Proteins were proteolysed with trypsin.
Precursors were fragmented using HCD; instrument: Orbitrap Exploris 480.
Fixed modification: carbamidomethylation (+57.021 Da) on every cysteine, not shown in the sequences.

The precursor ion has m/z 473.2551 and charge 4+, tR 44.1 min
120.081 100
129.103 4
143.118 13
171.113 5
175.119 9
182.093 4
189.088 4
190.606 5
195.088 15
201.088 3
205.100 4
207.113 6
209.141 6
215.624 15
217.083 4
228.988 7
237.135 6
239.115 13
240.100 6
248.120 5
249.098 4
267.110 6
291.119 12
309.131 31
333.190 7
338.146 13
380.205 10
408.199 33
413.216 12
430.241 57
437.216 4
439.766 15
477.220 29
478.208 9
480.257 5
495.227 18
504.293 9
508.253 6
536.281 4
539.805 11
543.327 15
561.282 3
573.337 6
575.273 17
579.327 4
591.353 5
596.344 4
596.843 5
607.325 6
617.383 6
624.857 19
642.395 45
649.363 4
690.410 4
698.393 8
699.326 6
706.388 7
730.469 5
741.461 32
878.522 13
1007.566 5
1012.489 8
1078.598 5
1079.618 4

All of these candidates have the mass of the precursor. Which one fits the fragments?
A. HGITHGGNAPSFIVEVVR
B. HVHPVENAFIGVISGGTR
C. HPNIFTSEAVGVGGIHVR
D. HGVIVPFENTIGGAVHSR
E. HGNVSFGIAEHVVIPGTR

Answer: E
Series b and y, matched ions: 2 for A, 3 for B, 1 for C, 2 for D and 24 for E.

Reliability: confident, 99%
Peak assignments:
120.081,F immonium
143.118,internal-GI-CO
171.113,internal-GI
175.119,y1
195.088,b2
201.088,internal-AE
205.100,internal-FG
207.113,y4-NH3++
209.141,internal-HV-CO
215.624,y4++
237.135,internal-HV
239.115,b5-H2O++
248.120,b5++
249.098,internal-EH-H2O
267.110,internal-EH
291.119,b3-H2O
309.131,b3
333.190,y3
338.146,internal-AEH
380.205,a4
408.199,b4
413.216,y4-NH3
430.241,y4
437.216,internal-AEHV
439.766,y8++
477.220,b5-H2O
478.208,b5-NH3
495.227,b5
504.293,y9++
539.805,y10++
543.327,y5
575.273,b11++
596.344,y11++
596.843,y11++ iso1
624.857,y12++
642.395,y6
698.393,y13++
699.326,b7
741.461,y7
878.522,y8
1007.566,y9
1012.489,b10
1078.598,y10